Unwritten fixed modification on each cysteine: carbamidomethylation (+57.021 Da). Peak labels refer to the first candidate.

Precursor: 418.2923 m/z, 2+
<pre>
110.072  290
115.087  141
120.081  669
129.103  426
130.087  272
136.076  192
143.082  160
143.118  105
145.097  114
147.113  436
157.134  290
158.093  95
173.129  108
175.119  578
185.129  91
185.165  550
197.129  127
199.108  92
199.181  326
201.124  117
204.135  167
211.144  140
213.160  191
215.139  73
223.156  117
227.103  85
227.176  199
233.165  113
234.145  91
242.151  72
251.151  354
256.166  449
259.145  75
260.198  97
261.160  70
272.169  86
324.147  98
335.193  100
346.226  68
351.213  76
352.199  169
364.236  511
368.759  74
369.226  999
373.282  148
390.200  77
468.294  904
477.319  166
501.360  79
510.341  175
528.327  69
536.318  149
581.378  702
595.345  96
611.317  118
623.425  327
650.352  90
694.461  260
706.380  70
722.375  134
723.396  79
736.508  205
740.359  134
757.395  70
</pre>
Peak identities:
* 147.113 = y1
* 260.198 = y2
* 373.282 = y3
* 510.341 = y4
* 623.425 = y5
* 736.508 = y6
* 368.759 = y6(2+)
* 213.160 = b2
* 129.103 = y1-18
* 130.087 = y1-17
* 185.165 = a2
* 364.236 = internal LLH
* 477.319 = internal LLHL
* 110.072 = Imm-H
Assignment: VLLHLLK
Assignment confidence: near certain
Other contenders: none in contention
PTMs: none
Chemical formula: C41H74N10O8
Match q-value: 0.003
Residues whose order the peaks leave open: none

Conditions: The material is from Homo sapiens. Conditions of this sample: strain: HEK-293T; material: cells; genotype: Flag empty vector; treatment: anti-Flag immunoprecipitation; time: 48 h after transfection; extract: Flag M2-agarose pull-down, SDS-PAGE. The peptides result from digestion with trypsin. Fragmentation: HCD; instrument: Orbitrap Fusion Lumos.